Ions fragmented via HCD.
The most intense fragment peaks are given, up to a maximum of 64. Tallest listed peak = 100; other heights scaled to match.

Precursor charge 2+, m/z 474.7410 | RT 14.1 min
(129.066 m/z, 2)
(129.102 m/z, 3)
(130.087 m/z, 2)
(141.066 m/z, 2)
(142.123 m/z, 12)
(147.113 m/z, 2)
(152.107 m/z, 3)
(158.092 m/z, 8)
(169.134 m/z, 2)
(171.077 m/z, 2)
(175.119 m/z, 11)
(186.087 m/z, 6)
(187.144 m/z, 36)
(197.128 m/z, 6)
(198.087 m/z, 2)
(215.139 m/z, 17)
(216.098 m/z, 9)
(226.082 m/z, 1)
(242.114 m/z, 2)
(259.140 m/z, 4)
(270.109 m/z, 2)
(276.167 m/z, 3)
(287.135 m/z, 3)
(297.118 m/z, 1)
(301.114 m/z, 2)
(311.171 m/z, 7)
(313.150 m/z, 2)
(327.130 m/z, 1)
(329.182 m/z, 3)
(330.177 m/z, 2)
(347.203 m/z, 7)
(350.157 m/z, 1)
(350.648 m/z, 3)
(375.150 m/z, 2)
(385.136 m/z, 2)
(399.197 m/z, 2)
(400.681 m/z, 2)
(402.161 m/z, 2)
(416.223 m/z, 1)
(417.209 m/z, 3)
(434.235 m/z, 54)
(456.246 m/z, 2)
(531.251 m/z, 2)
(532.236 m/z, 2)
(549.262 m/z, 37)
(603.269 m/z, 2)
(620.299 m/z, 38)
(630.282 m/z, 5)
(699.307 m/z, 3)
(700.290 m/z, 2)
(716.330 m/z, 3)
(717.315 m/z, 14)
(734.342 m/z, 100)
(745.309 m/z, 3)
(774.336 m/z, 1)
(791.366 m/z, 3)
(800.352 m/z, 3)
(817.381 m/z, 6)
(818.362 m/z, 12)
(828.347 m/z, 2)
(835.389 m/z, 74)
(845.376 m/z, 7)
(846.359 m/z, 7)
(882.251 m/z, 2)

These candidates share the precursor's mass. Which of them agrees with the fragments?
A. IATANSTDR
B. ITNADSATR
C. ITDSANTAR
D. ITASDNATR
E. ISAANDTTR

The answer is B.

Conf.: 99%
Labelled peaks: 158.092 -> y1-NH3, 175.119 -> y1, 186.087 -> internal-NA, 187.144 -> a2, 197.128 -> b2-H2O, 198.087 -> internal-TN-H2O, 215.139 -> b2, 216.098 -> internal-TN, 259.140 -> y2-NH3, 276.167 -> y2, 287.135 -> internal-TNA, 301.114 -> internal-NAD, 311.171 -> b3-H2O, 329.182 -> b3, 330.177 -> y3-NH3, 347.203 -> y3, 375.150 -> internal-DSAT, 402.161 -> internal-TNAD, 416.223 -> y4-H2O, 417.209 -> y4-NH3, 434.235 -> y4, 531.251 -> y5-H2O, 532.236 -> y5-NH3, 549.262 -> y5, 603.269 -> y6-NH3, 620.299 -> y6, 716.330 -> y7-H2O, 717.315 -> y7-NH3, 734.342 -> y7, 817.381 -> y8-H2O, 818.362 -> y8-NH3, 835.389 -> y8